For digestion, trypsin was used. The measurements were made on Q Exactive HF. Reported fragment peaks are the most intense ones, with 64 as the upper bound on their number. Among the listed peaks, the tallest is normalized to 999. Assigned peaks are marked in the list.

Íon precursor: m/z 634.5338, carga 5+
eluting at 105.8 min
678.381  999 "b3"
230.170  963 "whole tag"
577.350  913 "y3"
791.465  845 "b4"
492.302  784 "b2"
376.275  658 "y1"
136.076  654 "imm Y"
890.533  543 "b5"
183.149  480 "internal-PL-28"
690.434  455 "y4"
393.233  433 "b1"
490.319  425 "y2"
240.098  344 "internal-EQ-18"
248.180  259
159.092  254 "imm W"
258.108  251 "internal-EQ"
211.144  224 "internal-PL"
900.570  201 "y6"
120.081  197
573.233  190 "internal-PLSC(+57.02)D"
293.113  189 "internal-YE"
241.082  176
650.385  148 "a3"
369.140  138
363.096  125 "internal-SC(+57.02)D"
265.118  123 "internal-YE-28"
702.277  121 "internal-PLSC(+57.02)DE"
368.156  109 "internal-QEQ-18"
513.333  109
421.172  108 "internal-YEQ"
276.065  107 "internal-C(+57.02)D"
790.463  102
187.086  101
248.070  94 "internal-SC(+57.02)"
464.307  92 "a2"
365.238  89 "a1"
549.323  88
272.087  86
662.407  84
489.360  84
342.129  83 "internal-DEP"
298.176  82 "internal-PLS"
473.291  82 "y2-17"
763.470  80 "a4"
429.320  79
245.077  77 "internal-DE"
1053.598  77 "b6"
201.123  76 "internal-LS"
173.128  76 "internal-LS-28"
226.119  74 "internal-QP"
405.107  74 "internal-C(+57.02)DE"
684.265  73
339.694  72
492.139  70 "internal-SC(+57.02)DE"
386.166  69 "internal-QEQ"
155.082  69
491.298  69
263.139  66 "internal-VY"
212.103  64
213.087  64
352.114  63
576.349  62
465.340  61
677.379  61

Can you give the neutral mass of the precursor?
3167.633 Da = 5 × (m/z − 1.00728).

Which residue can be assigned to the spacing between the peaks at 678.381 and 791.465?
The gap is 113.084, which matches leucine or isoleucine (L/I), residue mass 113.084.

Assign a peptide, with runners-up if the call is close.
(+229.16)-YVWLVYEQEQPLSC(+57.02)DEPILSNK(+229.16)
P(correct): 99%

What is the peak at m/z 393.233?
Ion: b1. m/z: 393.233. Corresponds to the first residue (Y), charge 1+.

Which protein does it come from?
Phosphatidylethanolamine-binding protein 1 (Pebp1, P70296), residues 120 to 141.